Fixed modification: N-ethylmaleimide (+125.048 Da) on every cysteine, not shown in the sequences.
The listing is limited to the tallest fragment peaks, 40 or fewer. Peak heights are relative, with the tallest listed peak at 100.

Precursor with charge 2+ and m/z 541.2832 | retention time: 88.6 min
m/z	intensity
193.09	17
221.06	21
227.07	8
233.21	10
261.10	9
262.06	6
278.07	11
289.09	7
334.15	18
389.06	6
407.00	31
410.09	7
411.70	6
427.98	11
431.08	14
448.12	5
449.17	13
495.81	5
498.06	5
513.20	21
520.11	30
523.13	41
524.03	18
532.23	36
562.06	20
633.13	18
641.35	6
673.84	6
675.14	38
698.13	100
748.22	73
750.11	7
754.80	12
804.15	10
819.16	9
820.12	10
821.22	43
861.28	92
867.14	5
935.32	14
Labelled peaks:
- y2 +MK, 278.07
- y3 +E, 407.00
- y4 +L, 520.11
- y5 +I, 633.13
- y6 +D, 748.22
- y7 +L, 861.28
- b2 +GY, 221.06
- b3 +L, 334.15
- b4 +D, 449.17
- b5 +I, 562.06
- b6 +L, 675.14
- b7 +E, 804.15
- b8 +M, 935.32
- y3-H2O, 389.06
- a2, 193.09
- y2-NH3 or y4(2+), 261.10
- b4-H2O or y7(2+), 431.08
- precursor-H2O(2+), 532.23
Likeliest peptide: GYLDILEMK
How sure: 99%
Alternative assignments: none in contention
Modified residues: none
Formula: C49H80N10O15S
Theoretical neutral mass: 1080.5525 Da
Explained intensity: 58%
Bond coverage: 7 of 8
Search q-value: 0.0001
Order taken from the database: G1-Y2

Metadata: Proteins were digested with trypsin. The mass spectrometer used was Orbitrap Fusion Lumos, with CID as the fragmentation method. Low-resolution MS/MS; allow 0.5 m/z on fragment masses.